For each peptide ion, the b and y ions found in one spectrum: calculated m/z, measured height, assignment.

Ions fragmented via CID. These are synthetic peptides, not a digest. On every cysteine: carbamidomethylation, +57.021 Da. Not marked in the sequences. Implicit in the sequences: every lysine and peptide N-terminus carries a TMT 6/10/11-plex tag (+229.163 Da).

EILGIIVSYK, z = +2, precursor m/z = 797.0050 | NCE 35
359.213 549 b1
376.276 460 y1
472.297 649 b2
476.307 30 y6^2
539.339 360 y2
561.360 10 y8^2
585.381 649 b3
626.371 899 y3
642.402 689 b4
725.440 819 y4
755.486 999 b5
838.524 929 y5
868.570 679 b6
951.608 200 y6
967.639 490 b7
1008.629 909 y7
1054.671 170 b8
1121.713 569 y8
1217.734 50 b9
1234.797 280 y9

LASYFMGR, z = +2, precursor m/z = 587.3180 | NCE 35
175.119 80 y1
232.140 50 y2
343.254 450 b1
363.181 60 y3
414.291 290 b2
416.195 20 y7^2
501.323 190 b3
510.249 90 y4
664.387 480 b4
673.313 120 y5
760.345 370 y6
811.455 929 b5
831.382 999 y7
942.496 450 b6
999.517 420 b7

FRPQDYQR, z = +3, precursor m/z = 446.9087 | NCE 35
175.119 112 y1
233.624 4 y3^2
267.173 80 b2^2
303.178 49 y2
315.700 13 b3^2
377.239 71 b1
379.729 36 b4^2
403.693 76 y6^2
437.243 999 b5^2
466.241 446 y3
481.744 18 y7^2
518.774 290 b6^2
533.340 27 b2
581.268 156 y4
582.804 428 b7^2
630.393 27 b3
709.326 22 y5
806.379 71 y6
873.478 4 b5
1036.541 13 b6

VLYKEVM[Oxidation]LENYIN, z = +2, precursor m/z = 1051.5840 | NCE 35
329.239 20 b1
442.323 30 b2
595.881 40 b6^2
605.386 30 b3
669.399 50 b7^2
725.941 90 b8^2
765.378 10 y6
790.462 170 b9^2
847.484 200 b10^2
912.413 20 y7
929.015 999 b11^2
962.644 70 b4
985.557 749 b12^2
1011.482 579 y8
1091.687 60 b5
1190.755 100 b6
1337.790 60 b7
1450.874 50 b8
1497.782 20 y10
1579.917 60 b9
1660.845 20 y11
1693.960 20 b10
1773.929 20 y12

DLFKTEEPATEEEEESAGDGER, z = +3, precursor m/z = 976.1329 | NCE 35
345.197 130 b1
346.154 10 y7^2
361.183 390 y3
458.281 70 b2
476.210 20 y4
481.807 120 b4^2
532.331 70 b5^2
533.231 80 y5
596.853 559 b6^2
604.269 60 y6
605.350 70 b3
661.374 999 b7^2
691.301 200 y7
709.900 200 b8^2
719.284 20 y13^2
745.419 220 b9^2
754.803 50 y14^2
795.943 100 b10^2
803.329 100 y15^2
820.343 180 y8
860.464 250 b11^2
867.850 10 y16^2
924.985 260 b12^2
932.372 50 y17^2
949.386 180 y9
962.608 40 b4
989.507 180 b13^2
1054.028 260 b14^2
1063.655 20 b5
1078.428 130 y10
1118.549 380 b15^2
1161.525 140 y19^2
1162.065 80 b16^2
1192.698 100 b6
1197.584 100 b17^2
1207.471 160 y11
1226.094 50 b18^2
1235.059 110 y20^2
1283.608 919 b19^2
1291.601 260 y21^2
1312.119 30 b20^2
1321.740 240 b7
1336.514 90 y12
1376.640 220 b21^2
1418.793 10 b8
1437.561 130 y13
1489.830 30 b9
1508.598 40 y14
1590.878 20 b10
1605.651 370 y15
1719.921 20 b11
1734.694 60 y16
1863.736 20 y17
1964.784 40 y18

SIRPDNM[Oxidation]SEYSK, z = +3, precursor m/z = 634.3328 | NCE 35
376.276 91 y1
399.737 999 b5^2
463.308 91 y2
609.779 91 y8^2
626.371 272 y3
842.446 272 y5
1103.524 182 y7

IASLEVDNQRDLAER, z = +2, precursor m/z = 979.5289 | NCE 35
343.254 50 b1
375.199 10 y3
414.291 50 b2
488.283 310 y4
501.323 70 b3
603.310 90 y5
608.307 20 y10^2
614.407 70 b4
678.378 20 b10^2
729.371 10 y12^2
735.891 50 b11^2
743.450 210 b5
772.887 20 y13^2
792.433 20 b12^2
808.405 30 y14^2
827.952 170 b13^2
842.518 80 b6
887.469 20 y7
892.473 270 b14^2
957.545 999 b7
1001.512 470 y8
1071.588 40 b8
1116.539 20 y9
1199.647 30 b9
1215.608 70 y10
1344.650 20 y11
1355.748 50 b10
1470.775 400 b11
1583.859 30 b12
1654.896 20 b13
1783.939 220 b14

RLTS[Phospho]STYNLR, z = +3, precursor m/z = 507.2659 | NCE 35
175.119 10 y1
300.705 20 b3^2
384.204 20 b4^2
402.246 10 y3
460.697 999 y7^2
478.244 20 b6^2
499.355 20 b2
565.309 30 y4
567.763 10 y9^2
616.797 20 b8^2
666.357 20 y5
673.339 20 b9^2
753.389 80 y6

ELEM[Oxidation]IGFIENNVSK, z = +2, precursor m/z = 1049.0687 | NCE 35
359.213 150 b1
376.276 200 y1
463.308 420 y2
472.297 240 b2
516.798 20 y7^2
562.376 150 y3
601.339 579 b3
676.419 140 y4
748.375 330 b4
790.462 549 y5
861.459 470 b5
869.966 30 y13^2
918.480 200 b6
919.505 609 y6
1032.589 609 y7
1065.549 200 b7
1178.633 260 b8
1179.657 440 y8
1236.679 999 y9
1307.675 230 b9
1349.763 290 y10
1421.718 70 b10
1496.798 240 y11
1535.761 80 b11
1625.841 110 y12
1634.830 120 b12
1721.862 120 b13
1738.925 60 y13

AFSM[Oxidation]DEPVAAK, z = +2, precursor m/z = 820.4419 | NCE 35
301.207 180 b1
376.276 330 y1
447.313 280 y2
448.276 280 b2
518.350 360 y3
535.308 100 b3
553.292 30 y8^2
617.418 40 y4
682.343 80 b4
714.471 999 y5
797.370 999 b5
843.514 909 y6
926.413 539 b6
958.541 90 y7
1023.465 20 b7
1105.576 60 y8
1122.534 130 b8
1192.608 110 y9
1193.571 250 b9
1264.608 190 b10
1339.677 150 y10

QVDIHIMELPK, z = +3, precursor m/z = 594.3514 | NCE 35
376.276 40 y1
411.737 569 b5^2
468.279 470 b6^2
473.328 999 y2
480.293 10 y6^2
533.799 170 b7^2
548.823 30 y7^2
572.324 490 b3
586.413 140 y3
598.321 310 b8^2
605.365 310 y8^2
654.863 619 b9^2
685.408 110 b4
703.389 20 b10^2
715.455 130 y4
822.467 60 b5
846.496 220 y5
935.551 20 b6
959.580 60 y6

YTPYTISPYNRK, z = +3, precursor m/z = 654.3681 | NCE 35
376.276 185 y1
393.234 197 b1
405.245 37 y4^2
453.772 148 y5^2
494.281 308 b2
497.288 148 y6^2
532.377 25 y2
553.830 62 y7^2
604.353 99 y8^2
646.420 25 y3
685.885 49 y9^2
734.411 999 y10^2
754.397 160 b4
784.935 518 y11^2
793.414 148 b11^2
809.483 25 y4
855.445 222 b5
906.536 222 y5
968.529 74 b6
993.568 136 y6
1055.561 111 b7
1106.652 37 y7
1152.614 37 b8
1207.700 25 y8
1370.763 12 y9
1467.816 25 y10

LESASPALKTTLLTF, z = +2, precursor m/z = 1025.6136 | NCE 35
343.254 30 b1
472.297 60 b2
493.302 40 y4
559.329 80 b3
618.892 20 y9^2
630.366 80 b4
667.418 20 y10^2
678.419 150 b9^2
695.397 20 y6
717.398 150 b5
728.942 110 b10^2
746.453 40 y12^2
779.466 200 b11^2
789.969 40 y13^2
814.451 70 b6
836.008 579 b12^2
854.490 20 y14^2
885.488 150 b7
892.550 749 b13^2
943.074 999 b14^2
998.572 100 b8
1052.655 50 y7
1165.739 30 y8
1236.776 10 y9
1333.829 150 y10
1355.830 40 b9
1420.861 60 y11
1491.898 20 y12
1578.930 30 y13
1707.973 40 y14